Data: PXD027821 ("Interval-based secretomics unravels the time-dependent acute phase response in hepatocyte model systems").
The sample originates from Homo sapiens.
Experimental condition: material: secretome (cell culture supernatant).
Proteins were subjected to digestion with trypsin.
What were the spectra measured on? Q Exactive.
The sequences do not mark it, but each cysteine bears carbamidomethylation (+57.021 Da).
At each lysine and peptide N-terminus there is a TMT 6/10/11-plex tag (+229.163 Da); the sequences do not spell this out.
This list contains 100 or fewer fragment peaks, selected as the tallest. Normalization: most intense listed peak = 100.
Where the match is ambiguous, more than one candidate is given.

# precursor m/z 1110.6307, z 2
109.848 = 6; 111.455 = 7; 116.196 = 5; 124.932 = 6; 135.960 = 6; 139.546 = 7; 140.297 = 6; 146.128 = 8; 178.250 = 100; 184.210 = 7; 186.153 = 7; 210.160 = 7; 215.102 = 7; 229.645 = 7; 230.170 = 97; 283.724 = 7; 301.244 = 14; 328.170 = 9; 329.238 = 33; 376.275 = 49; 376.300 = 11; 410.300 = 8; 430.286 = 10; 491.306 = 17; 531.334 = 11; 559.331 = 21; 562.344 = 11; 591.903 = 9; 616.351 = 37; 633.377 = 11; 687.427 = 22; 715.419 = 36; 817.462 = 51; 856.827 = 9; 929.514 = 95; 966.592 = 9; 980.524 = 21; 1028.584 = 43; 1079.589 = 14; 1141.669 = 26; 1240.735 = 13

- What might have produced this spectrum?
  1) VTEGVVDVIVYPSAADK [0.99]

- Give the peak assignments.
  376.275 = y1 +K, 491.306 = y2 +D, 562.344 = y3 +A, 633.377 = y4 +A, 817.462 = y6 +PS, 980.524 = y7 +Y, 1079.589 = y8 +V, 329.238 = b1 +V, 430.286 = b2 +T, 559.331 = b3 +E, 616.351 = b4 +G, 715.419 = b5 +V, 929.514 = b7 +VD, 1028.584 = b8 +V, 1141.669 = b9 +I, 1240.735 = b10 +V, 301.244 = a1, 531.334 = a3, 687.427 = a5, 215.102 = int VD, 230.170 = tag ion

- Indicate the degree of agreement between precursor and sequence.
  theoretical_mz=1110.6300; error=+0.6 ppm.

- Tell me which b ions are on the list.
  b1, b2, b3, b4, b5, b7, b8, b9 and b10.

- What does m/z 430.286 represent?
  m/z 430.286: b2, the first 2 residues (VT), charge 1+.

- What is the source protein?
  APOBEC1 complementation factor (A1CF, Q9NQ94), residues 159 to 175.